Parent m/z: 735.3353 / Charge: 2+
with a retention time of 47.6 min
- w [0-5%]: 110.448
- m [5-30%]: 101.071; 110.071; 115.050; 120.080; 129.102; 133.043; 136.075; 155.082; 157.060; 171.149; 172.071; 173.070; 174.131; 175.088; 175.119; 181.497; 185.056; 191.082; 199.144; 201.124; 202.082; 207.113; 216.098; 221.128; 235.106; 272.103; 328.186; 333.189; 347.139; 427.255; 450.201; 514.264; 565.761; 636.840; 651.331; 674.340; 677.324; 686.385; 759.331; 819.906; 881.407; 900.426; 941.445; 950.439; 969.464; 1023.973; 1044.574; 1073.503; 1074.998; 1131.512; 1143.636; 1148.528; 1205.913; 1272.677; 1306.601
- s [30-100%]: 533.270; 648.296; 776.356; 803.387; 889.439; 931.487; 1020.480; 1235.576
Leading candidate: YASQMLQDAESAR (prob. 0.99)
Modifications: none
Error: -3.8 ppm
Explained intensity: 51%
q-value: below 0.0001
Neutral mass: 1468.656 Da
Residues the ladder does not order: A9-E10, S11-A12
Peak annotations: Imm-Q at 101.071, Imm-Y at 136.075, y1 at 175.119, a2 at 207.113, int(SQ) at 216.098, b2 at 235.106, y3 at 333.189, int(SQM) at 347.139, b4 at 450.201, y5 at 533.270, y10-H2O^2 at 565.761, y6 at 648.296, y7-NH3 at 759.331, y7 at 776.356, y8 at 889.439, y9 at 1020.480, y10-NH3 at 1131.512, y10 at 1148.528, y11 at 1235.576, y12 at 1306.601
Another precursor seems to contribute: VVEVLKEEIQER, charge 2, m/z 735.91; its peaks: b2 at 199.144, b3 at 328.186, b4 at 427.255, y6 at 803.387, y7 at 931.487, y8 at 1044.574, y9 at 1143.636, y10 at 1272.677

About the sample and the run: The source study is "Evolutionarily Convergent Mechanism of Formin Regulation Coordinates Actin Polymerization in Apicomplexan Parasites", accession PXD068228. Taxon: Toxoplasma gondii ME49. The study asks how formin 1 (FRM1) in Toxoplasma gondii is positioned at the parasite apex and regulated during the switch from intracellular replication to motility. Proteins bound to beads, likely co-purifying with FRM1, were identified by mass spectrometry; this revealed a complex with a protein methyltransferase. The sample: strain: ME49; extract: in-gel tryptic digest. The protein sample was treated with trypsin for digestion. Note that the instrument was Orbitrap Eclipse.